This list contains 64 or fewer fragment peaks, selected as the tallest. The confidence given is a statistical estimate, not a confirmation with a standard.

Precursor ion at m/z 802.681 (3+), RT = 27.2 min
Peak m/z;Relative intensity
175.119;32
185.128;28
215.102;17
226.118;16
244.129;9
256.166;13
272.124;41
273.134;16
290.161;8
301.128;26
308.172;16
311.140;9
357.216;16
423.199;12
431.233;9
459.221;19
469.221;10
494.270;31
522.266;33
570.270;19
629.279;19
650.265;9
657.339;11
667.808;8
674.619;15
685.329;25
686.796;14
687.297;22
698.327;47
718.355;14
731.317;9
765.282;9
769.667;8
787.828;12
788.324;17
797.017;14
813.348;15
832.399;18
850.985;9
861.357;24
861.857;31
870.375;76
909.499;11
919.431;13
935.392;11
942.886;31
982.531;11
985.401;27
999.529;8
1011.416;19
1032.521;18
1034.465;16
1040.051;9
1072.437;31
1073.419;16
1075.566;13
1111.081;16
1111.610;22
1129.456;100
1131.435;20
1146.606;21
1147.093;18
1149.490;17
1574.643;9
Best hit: VDGLHYFSDDKGSDGDQTYMR
Estimated confidence: 0.99
Elemental formula: C102H148N28O38S | Theoretical neutral mass: 2405.0230 Da | Matched intensity: 70% | Backbone bonds with an ion: 18 of 20
Peak identities: 175.119 y1 | 215.102 b2 | 244.129 a3 | 272.124 b3 | 273.134 internal HY-CO | 301.128 internal HY | 308.172 internal GLH | 311.140 internal YF | 423.199 internal DGLH | 469.221 y3 | 494.270 a5 | 522.266 b5 | 570.270 y4 | 629.279 y11++ | 657.339 a6 | 667.808 b12++ | 685.329 b6 | 686.796 y12++ | 687.297 y12++ iso1 | 698.327 y5 | 731.317 y19+++ | 787.828 y14++ | 788.324 y14++ iso1 | 813.348 y6 | 832.399 b7 | 861.357 y15++ | 861.857 y15++ iso1 | 870.375 y7 | 919.431 b8 | 942.886 y16++ | 985.401 y8 | 1011.416 y17++ | 1034.465 b9 | 1072.437 y9 | 1129.456 y10 | 1149.490 b10 | 1574.643 y14

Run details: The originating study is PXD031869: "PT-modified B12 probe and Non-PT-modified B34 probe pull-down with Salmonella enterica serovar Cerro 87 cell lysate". The analysed material came from Salmonella enterica subsp. enterica serovar Cerro. Conditions of this sample: strain: Cerro 87; material: cell lysate pull-down; medium: LB; treatment: PT-modified DNA probe B12 pull-down. The protein sample was treated with trypsin for digestion. Data acquired on Q Exactive.